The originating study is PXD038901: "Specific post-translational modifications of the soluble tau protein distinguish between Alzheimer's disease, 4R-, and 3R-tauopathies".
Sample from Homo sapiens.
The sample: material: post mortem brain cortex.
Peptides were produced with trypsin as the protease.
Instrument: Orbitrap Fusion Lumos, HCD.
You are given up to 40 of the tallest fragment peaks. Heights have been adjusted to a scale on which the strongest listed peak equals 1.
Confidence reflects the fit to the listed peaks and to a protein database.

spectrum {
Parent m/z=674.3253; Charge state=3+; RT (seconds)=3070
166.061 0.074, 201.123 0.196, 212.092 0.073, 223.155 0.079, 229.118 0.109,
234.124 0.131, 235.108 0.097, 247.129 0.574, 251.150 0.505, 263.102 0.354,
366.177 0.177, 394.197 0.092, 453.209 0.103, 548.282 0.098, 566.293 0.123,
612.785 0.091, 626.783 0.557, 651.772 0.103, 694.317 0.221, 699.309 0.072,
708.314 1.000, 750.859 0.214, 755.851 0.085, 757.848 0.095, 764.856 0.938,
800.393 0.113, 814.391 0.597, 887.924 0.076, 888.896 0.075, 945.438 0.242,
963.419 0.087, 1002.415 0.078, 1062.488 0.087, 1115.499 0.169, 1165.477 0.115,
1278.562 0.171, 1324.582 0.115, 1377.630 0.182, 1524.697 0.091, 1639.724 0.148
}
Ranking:
1) LHDSISEEGFHYLVFDL (prob. 99%)
Modifications: none
Chemical formula: C94H133N21O29
Monoisotopic mass: 2019.9578 Da
Mass error: -1.8 ppm
Explained intensity: 73%
Backbone bonds with an ion: 11 of 16
Precursor neutral mass: 2019.954 Da
Order not fixed by the main ion series: L1-H2, S6-F10
Peak identities:
201.123 → int(SI)
223.155 → a2+
229.118 → y2-H2O+
235.108 → int(FD-CO)
247.129 → y2+
251.150 → b2+
263.102 → int(FD)
366.177 → b3+
394.197 → y3+
453.209 → b4+
548.282 → b5-H2O+
566.293 → b5+
626.783 → b11++
699.309 → b12-H2O++
708.314 → b12++
755.851 → b13-H2O++
764.856 → b13++
814.391 → b14++
887.924 → b15++
945.438 → b16++
1115.499 → b10+